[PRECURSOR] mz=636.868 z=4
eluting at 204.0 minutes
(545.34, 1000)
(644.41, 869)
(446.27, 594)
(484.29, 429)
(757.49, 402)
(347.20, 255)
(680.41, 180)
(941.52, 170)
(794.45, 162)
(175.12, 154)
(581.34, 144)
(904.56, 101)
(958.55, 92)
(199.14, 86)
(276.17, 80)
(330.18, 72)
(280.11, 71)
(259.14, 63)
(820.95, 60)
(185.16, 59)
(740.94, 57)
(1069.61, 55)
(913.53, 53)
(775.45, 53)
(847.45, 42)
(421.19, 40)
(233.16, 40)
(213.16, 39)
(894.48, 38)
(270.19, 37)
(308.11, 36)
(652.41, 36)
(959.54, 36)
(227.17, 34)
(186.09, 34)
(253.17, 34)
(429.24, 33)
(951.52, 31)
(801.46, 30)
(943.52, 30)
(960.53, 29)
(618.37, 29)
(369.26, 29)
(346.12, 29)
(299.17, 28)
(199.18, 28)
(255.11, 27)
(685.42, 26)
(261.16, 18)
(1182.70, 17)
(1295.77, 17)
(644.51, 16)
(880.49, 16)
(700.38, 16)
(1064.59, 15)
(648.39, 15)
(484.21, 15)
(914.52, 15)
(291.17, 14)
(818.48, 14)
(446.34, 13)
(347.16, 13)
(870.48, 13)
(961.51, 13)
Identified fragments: [(175.12, "y1"), (185.16, "internal LV-CO"), (186.09, "internal GQ"), (199.14, "internal VV"), (199.18, "internal LL-CO"), (213.16, "internal LV"), (227.17, "internal LL"), (233.16, "internal FL-CO"), (253.17, "b2-NH3"), (259.14, "y2-NH3"), (261.16, "internal FL"), (270.19, "b2"), (276.17, "y2"), (280.11, "internal C(+57.02)F-CO"), (291.17, "b5(2+)"), (299.17, "internal LGQ"), (308.11, "internal C(+57.02)F"), (330.18, "y3-NH3"), (346.12, "internal GQC(+57.02)"), (347.20, "y3"), (369.26, "b3"), (421.19, "internal C(+57.02)FL"), (429.24, "y4-NH3"), (446.27, "y4"), (484.29, "b4"), (545.34, "y5"), (581.34, "b5"), (644.41, "y6"), (648.39, "b11(2+)"), (652.41, "a6"), (680.41, "b6"), (740.94, "b13(2+)"), (757.49, "y7"), (794.45, "b7"), (820.95, "b14(2+)"), (894.48, "b15(2+)"), (904.56, "y8"), (941.52, "b8"), (1064.59, "y9"), (1069.61, "b9"), (1182.70, "b10"), (1295.77, "b11")]
First choice: LRVDPVNFKLLGQC(+57.02)FLVVVATR
Reliability: confident
Modifications: carbamidomethylation on C14
Elemental formula: C117H194N32O29S
Calculated mass: 2543.4410 Da
Measured neutral mass: 2543.443 Da

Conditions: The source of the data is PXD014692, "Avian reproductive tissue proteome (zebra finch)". Biological source: Taeniopygia guttata. The study characterises the germline-restricted chromosome (GRC) of the zebra finch and tests whether GRC-linked gene paralogs are translated. Testes from seven males and ovaries from two females were analysed by gel-fractionated shotgun proteomics, searching for peptides specific to GRC-linked versus autosomal paralogs. Recorded for this sample: run type: fraction series; extract: RIPA buffer protein extract, SDS-PAGE in-gel tryptic digest. The digestion used trypsin. Fragmentation was carried out by HCD, with Q Exactive as the instrument.